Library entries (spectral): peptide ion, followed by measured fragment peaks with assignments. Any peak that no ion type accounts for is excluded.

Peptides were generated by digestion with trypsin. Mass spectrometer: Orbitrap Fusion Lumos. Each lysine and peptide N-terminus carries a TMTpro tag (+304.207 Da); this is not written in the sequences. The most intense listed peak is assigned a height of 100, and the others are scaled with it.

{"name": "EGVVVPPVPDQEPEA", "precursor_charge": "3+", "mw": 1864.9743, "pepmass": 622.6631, "peaks": [[201.09,9,"y2-H2O+"],[294.18,17,"int(VPP)"],[298.14,7,"y3-H2O+"],[305.21,21,"tag ion"],[316.15,35,"y3+"],[341.14,12,"int(PDQ)"],[434.26,11,"b1+"],[463.28,5,"a2+"],[470.19,21,"int(PDQE)"],[491.28,16,"b2+"],[506.26,13,"int(PPVPD)"],[562.35,14,"a3+"],[590.35,75,"b3+"],[634.32,12,"int(PPVPDQ)"],[689.41,100,"b4+"],[760.49,5,"a5+"],[788.48,61,"b5+"],[981.45,7,"y9+"],[1078.51,10,"y10+"]]}
Match confidence: 0.98

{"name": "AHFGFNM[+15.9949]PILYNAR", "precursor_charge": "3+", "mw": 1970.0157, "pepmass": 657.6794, "peaks": [[110.07,24,"H immonium"],[120.08,23,"F immonium"],[257.16,18,"b2++"],[305.21,15,"tag ion"],[330.69,10,"b3++"],[359.20,42,"b4++"],[376.25,30,"b1+"],[432.74,13,"b5++"],[489.76,33,"b6++"],[513.31,42,"b2+"],[523.26,14,"y4+"],[636.35,30,"y5+"],[672.37,100,"int(PILYNA)"],[717.40,7,"b4+"],[749.43,8,"y6+"],[829.46,4,"y7-NH3+"],[846.48,60,"y7+"],[978.51,5,"b6+"],[1190.64,3,"y10-CH4SO+"],[1247.65,7,"y11-CH4SO+"],[1248.66,7,"y11-CH4SO+ 13C"]]}
Match confidence: 0.99

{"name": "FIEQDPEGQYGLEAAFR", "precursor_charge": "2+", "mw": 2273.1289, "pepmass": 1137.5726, "peaks": [[175.12,2,"y1+"],[305.16,2,"y2-NH3+"],[305.21,5,"tag ion"],[322.19,1,"y2+"],[376.20,1,"y3-NH3+"],[393.22,2,"y3+"],[424.29,7,"a1+"],[452.28,23,"b1+"],[464.26,9,"y4+"],[537.37,3,"a2+"],[565.37,11,"b2+"],[593.30,3,"y5+"],[666.42,2,"a3+"],[694.41,12,"b3+"],[763.41,5,"y7+"],[794.47,2,"a4+"],[822.47,7,"b4+"],[919.48,1,"b5-H2O+"],[926.47,4,"y8+"],[937.49,38,"b5+"],[1054.53,1,"y9+"],[1111.55,14,"y10+"],[1128.57,2,"precursor-H2O++"],[1129.06,4,"precursor-NH3++"],[1163.59,3,"b7+"],[1220.61,2,"b8+"],[1240.59,1,"y11+"],[1319.64,3,"y12-H2O+"],[1320.62,4,"y12-NH3+"],[1337.64,100,"y12+"],[1348.67,3,"b9+"],[1435.65,1,"y13-NH3+"],[1452.68,6,"y13+"],[1511.72,2,"b10+"],[1563.70,2,"y14-NH3+"],[1580.73,5,"y14+"],[1691.75,1,"y15-H2O+"],[1709.77,7,"y15+"],[1810.87,1,"b13+"],[1822.85,7,"y16+"]]}
Match confidence: 0.99

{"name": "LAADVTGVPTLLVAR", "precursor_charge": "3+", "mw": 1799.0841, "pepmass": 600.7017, "peaks": [[175.12,12,"y1+"],[385.25,13,"y7++"],[418.30,22,"b1+"],[560.37,19,"b3+"],[571.39,18,"y5+"],[672.43,26,"y6+"],[675.40,100,"b4+"],[769.49,99,"y7+"],[774.46,23,"b5+"],[925.58,13,"y9+"],[932.54,43,"b7+"]]}
Match confidence: 0.99

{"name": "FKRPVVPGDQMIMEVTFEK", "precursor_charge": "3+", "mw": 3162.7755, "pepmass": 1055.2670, "peaks": [[305.21,19,"tag ion"],[451.32,64,"y1+"],[580.36,41,"y2+"],[610.39,11,"b5-NH3++"],[668.44,28,"b6++"],[727.43,26,"y3+"],[802.99,100,"b9++"],[828.48,95,"y4+"],[867.01,50,"b10++"],[927.54,33,"y5+"],[932.54,52,"b11++"],[989.09,31,"b12++"],[1119.13,54,"b14++"],[1168.66,24,"b15++"],[1169.16,46,"b15++ 13C"],[1187.62,23,"y7+"],[1210.67,40,"b16-NH3++"],[1335.88,25,"b6+"],[1559.82,24,"y10+"]]}
Match confidence: 0.99